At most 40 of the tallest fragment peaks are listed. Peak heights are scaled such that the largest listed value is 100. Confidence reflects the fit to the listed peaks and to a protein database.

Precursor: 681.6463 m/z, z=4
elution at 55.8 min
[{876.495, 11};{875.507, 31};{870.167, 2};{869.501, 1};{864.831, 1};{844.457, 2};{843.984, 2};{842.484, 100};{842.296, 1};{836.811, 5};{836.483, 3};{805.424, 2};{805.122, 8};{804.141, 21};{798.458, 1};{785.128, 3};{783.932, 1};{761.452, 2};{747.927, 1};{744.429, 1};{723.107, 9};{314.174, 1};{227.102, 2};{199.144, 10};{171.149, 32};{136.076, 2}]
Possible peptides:
#1 VVDGADIGRLLKRVAELLQRPEYL (90%)
Mods: none; Calculated monoisotopic mass: 2722.5494 Da; Mass error: +2.5 ppm; Matched intensity: 85%; Bonds covered: 8 of 23; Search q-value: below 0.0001; Protein: Dihydrolipoamide acetyltransferase component of pyruvate dehydrogenase complex (Amuc_0885, B2UQI3); Precursor neutral mass: 2722.556 Da; Residues whose order the peaks leave open: I7-L18, Q19-Y23
Identified fragments: 136.076 imm Y | 171.149 a2 | 199.144 b2 | 227.102 internal PE | 314.174 b3 | 723.107 y18³⁺ | 761.452 y19³⁺ | 785.128 y20³⁺ | 804.141 y21³⁺ | 805.424 y6 | 842.484 y22³⁺ | 864.831 b23³⁺ | 875.507 y23³⁺

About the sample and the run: The analysed material came from Akkermansia muciniphila ATCC BAA-835. The sample: strain: MucT (ATCC BAA-835); material: cells; medium: basal medium; treatment: vehicle control; time: 21 h. Digestion protease: trypsin. For these measurements the instrument was Orbitrap Exploris 480 and fragmentation was done by HCD.